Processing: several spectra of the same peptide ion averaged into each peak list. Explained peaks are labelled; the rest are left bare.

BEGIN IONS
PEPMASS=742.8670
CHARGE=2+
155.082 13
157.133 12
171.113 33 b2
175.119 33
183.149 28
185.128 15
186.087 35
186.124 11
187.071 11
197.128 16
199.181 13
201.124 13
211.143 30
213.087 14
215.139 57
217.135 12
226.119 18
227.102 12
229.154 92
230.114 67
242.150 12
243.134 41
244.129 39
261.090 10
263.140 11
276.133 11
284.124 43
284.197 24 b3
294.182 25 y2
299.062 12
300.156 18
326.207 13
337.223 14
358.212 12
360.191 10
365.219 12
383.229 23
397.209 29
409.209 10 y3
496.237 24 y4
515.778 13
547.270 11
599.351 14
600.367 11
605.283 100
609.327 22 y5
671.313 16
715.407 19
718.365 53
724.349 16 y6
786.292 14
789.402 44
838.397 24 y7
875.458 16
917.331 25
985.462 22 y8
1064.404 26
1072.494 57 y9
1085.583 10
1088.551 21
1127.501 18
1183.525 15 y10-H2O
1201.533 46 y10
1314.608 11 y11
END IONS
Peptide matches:
1) GLIESFNDLSDFK: 99%
Molecular formula: C67H101N15O23 | Order taken from the database: G1-L2, F12-K13

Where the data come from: Taxon: Escherichia coli. Peptide fragmentation: HCD.